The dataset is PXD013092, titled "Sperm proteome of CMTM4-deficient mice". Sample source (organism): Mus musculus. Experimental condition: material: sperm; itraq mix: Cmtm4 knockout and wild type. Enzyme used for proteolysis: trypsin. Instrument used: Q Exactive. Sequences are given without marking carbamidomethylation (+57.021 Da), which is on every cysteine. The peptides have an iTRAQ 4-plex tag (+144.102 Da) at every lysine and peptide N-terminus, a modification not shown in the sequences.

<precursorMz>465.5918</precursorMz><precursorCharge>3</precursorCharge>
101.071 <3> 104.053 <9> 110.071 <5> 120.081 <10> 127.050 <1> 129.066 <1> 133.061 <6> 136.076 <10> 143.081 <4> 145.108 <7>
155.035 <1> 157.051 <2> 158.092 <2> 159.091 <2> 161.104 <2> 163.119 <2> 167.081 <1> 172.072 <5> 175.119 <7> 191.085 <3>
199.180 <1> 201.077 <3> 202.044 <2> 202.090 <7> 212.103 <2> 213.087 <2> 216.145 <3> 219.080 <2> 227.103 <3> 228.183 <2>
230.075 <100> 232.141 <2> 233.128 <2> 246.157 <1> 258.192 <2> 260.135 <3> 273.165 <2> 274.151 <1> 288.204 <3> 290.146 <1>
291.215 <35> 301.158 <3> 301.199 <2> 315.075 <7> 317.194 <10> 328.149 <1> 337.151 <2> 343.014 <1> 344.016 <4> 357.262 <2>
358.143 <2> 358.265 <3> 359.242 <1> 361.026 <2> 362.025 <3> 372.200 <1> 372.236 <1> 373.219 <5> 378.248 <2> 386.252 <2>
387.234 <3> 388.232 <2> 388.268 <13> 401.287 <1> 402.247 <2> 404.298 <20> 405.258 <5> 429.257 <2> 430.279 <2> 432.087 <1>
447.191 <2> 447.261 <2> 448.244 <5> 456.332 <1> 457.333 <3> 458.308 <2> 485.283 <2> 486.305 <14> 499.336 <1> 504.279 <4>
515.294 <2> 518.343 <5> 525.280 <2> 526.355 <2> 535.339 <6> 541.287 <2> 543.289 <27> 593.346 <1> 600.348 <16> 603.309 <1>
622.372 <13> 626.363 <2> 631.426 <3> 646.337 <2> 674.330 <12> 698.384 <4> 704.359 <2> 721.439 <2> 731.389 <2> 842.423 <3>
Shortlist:
* ATPEMVSMLK | 99%
Modifications: only the fixed ones
Error: -1.2 ppm
Share of listed intensity explained: 31%
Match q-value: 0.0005
From protein: Glutaryl-CoA dehydrogenase, mitochondrial (Gcdh, Q60759)
Location: 362-371
Species: Mus musculus
Precursor neutral mass: 1393.754 Da
Fragment ions: {"imm M": 104.05, "cleaved tag": 145.11, "b1": 216.15, "y1": 291.22, "b2": 317.19, "internal TPE": 328.15, "internal PEM": 358.14, "a3": 386.25, "y2": 404.30, "internal EMVS": 447.19, "a4": 515.29, "b4-18": 525.28, "y3": 535.34, "b4": 543.29, "y4": 622.37, "a5": 646.34, "b5": 674.33, "y5": 721.44, "b7-18": 842.42}